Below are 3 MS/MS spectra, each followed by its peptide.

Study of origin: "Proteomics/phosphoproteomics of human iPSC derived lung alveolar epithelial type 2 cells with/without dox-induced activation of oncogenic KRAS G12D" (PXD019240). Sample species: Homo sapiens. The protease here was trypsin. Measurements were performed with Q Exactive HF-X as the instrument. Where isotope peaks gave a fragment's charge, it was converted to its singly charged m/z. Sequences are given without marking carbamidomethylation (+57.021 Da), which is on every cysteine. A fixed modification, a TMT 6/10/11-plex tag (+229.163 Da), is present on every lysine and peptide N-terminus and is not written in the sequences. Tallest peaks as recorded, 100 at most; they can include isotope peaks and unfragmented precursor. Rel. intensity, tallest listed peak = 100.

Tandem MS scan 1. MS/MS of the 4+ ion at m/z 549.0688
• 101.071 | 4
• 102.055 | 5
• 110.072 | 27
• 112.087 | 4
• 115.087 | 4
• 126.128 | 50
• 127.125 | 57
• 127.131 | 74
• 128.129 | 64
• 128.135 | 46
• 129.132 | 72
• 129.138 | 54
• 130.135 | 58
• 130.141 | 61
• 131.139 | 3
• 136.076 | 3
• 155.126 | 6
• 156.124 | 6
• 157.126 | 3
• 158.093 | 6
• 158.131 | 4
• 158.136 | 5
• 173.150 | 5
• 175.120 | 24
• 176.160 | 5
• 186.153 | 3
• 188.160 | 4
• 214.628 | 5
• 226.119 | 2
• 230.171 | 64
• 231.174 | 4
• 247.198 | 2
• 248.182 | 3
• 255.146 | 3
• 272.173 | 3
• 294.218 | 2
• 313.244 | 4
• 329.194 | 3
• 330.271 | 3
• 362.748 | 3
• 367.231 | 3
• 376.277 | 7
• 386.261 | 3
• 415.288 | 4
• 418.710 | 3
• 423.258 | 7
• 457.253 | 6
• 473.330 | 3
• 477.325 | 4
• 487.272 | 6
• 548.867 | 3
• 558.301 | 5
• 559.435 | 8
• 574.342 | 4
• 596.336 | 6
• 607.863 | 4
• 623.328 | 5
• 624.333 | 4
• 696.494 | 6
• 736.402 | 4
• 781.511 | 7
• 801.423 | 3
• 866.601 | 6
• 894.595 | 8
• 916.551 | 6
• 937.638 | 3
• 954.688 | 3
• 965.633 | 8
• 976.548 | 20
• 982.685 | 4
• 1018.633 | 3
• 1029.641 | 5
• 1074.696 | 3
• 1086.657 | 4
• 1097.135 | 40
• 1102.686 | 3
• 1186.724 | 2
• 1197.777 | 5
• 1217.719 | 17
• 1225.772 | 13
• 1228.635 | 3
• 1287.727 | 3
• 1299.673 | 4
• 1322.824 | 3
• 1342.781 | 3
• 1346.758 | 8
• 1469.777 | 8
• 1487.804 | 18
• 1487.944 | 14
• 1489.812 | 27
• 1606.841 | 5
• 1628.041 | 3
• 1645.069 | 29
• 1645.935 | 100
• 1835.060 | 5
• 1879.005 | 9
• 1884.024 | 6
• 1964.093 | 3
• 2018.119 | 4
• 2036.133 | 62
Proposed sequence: KHGLAHDEMKSPR (confident)
Interpreted peaks: 175.120 y1, 272.173 y2, 976.548 y6, 1228.635 y8, 1299.673 y9, 1469.777 y11, 1606.841 y12, 294.218 b1^2, 362.748 b2^2, 781.511 b3, 894.595 b4, 965.633 b5, 1102.686 b6, 1217.719 b7, 1346.758 b8, 1835.060 b10, 158.093 y1-17, 255.146 y2-17, 559.435 a1, 696.494 a2, 866.601 a4, 937.638 a5, 1074.696 a6, 1097.135 precursor^2, 102.055 imm. E, 110.072 imm. H, 112.087 imm. R-17, 230.171 intact tag, 126.128 reporter, 127.125 reporter, 127.131 reporter, 128.129 reporter, 128.135 reporter, 129.132 reporter, 129.138 reporter, 130.135 reporter, 130.141 reporter, 131.139 reporter, 231.174 intact tag M+1

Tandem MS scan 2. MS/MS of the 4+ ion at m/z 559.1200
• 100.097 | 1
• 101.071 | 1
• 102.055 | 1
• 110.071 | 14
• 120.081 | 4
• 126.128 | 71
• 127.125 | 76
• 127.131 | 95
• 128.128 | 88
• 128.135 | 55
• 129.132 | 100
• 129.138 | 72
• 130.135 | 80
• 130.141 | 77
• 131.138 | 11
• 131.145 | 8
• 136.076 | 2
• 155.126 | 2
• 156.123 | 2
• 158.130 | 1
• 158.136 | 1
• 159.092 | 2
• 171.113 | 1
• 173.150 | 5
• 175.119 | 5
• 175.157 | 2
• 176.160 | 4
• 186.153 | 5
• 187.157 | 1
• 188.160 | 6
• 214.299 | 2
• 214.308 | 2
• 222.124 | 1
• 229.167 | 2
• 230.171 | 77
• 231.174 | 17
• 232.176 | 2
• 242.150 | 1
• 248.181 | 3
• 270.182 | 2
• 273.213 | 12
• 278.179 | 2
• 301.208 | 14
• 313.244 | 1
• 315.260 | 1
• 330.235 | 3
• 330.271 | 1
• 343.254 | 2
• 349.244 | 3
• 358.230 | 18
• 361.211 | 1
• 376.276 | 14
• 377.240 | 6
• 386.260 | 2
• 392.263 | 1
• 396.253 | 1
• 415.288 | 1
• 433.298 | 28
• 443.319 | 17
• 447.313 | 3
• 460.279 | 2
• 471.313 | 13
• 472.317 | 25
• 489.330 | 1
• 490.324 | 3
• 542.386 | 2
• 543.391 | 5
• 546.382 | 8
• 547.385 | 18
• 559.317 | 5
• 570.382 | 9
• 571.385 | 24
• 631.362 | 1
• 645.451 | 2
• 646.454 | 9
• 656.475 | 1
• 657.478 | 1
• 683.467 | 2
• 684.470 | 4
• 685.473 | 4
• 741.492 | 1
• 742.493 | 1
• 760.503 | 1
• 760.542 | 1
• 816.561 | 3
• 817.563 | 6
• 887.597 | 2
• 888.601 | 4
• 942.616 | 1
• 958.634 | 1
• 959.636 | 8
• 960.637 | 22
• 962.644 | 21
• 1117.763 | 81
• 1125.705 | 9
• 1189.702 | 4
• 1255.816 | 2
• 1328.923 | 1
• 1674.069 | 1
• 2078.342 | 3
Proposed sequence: FIIGKKGQNLAK (fairly confident)
Interpreted peaks: 376.276 y1, 447.313 y2, 377.240 b1, 490.324 b2, 1674.069 b9, 542.386 y3-18, 472.317 b2-18, 349.244 a1, 101.071 imm. Q, 120.081 imm. F, 230.171 intact tag, 126.128 reporter, 127.125 reporter, 127.131 reporter, 128.128 reporter, 128.135 reporter, 129.132 reporter, 129.138 reporter, 130.135 reporter, 130.141 reporter, 131.138 reporter, 131.145 reporter, 231.174 intact tag M+1, 232.176 intact tag M+2

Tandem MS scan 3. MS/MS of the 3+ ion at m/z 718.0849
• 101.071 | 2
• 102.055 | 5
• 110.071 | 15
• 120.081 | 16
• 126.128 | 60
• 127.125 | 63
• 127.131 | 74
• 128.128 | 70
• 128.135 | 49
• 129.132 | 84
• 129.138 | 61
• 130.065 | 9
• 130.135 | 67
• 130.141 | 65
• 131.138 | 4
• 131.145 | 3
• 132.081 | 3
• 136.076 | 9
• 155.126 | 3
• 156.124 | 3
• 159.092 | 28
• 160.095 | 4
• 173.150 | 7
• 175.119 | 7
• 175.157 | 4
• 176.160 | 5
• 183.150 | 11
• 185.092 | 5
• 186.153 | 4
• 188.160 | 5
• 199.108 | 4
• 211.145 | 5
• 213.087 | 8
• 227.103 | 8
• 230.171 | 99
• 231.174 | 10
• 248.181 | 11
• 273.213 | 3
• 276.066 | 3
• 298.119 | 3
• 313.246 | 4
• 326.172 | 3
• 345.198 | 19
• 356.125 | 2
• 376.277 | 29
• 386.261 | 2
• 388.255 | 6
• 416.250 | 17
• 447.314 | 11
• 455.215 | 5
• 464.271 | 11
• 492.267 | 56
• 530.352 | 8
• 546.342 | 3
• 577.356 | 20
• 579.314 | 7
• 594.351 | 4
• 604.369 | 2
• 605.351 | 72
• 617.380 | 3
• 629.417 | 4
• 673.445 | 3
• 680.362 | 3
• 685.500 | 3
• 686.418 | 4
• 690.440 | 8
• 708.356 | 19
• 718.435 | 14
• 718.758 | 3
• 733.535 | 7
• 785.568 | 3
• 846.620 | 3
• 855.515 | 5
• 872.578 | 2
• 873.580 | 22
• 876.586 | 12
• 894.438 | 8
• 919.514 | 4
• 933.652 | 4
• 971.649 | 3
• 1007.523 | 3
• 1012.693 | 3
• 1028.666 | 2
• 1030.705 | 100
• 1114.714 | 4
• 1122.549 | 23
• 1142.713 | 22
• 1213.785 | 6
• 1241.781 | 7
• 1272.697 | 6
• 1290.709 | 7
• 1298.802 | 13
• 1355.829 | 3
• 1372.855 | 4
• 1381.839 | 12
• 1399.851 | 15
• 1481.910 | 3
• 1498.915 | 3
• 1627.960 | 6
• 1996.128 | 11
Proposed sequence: WYEWLDPSIKK (confident)
Interpreted peaks: 376.277 y1, 733.535 y2, 846.620 y3, 933.652 y4, 1030.705 y5, 416.250 b1, 579.314 b2, 708.356 b3, 894.438 b4, 1007.523 b5, 1122.549 b6, 1012.693 y5-18, 1241.781 y7-17, 388.255 a1, 680.362 a3, 326.172 int. LDP, 102.055 imm. E, 136.076 imm. Y, 159.092 imm. W, 230.171 intact tag, 126.128 reporter, 127.125 reporter, 127.131 reporter, 128.128 reporter, 128.135 reporter, 129.132 reporter, 129.138 reporter, 130.135 reporter, 130.141 reporter, 131.138 reporter, 131.145 reporter, 160.095 imm. W M+1, 231.174 intact tag M+1